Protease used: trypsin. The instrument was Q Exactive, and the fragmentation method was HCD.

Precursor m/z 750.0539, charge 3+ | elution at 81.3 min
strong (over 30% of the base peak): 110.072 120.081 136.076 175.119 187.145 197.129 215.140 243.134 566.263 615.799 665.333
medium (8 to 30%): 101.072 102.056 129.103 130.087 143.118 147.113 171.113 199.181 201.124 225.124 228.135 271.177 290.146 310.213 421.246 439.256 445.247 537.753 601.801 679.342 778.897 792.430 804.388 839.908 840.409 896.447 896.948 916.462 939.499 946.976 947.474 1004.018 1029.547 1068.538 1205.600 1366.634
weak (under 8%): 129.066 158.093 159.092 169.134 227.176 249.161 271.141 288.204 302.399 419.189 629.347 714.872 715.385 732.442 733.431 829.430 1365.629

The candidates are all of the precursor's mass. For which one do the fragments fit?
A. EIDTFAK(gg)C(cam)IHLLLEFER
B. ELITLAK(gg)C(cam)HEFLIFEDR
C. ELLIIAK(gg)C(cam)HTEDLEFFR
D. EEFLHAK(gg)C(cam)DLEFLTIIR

The answer is B.

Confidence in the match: high
Ions assigned:
175.119	y_1+
290.146	y_2+
419.189	y_3+
566.263	y_4+
679.342	y_5+
792.430	y_6+
939.499	y_7+
1068.538	y_8+
1205.600	y_9+
1365.629	y_10+
804.388	y_11++
839.908	y_12++
896.447	y_13++
946.976	y_14++
243.134	b_2+
158.093	y_1-NH3+
225.124	b_2-H2O+
439.256	b_4-H2O+
102.056	a_1+
215.140	a_2+
199.181	internal LI-CO
227.176	internal LI
110.072	Imm-H
120.081	Imm-F
840.409	y_12++ iso1
896.948	y_13++ iso1
947.474	y_14++ iso1
1366.634	y_10+ iso1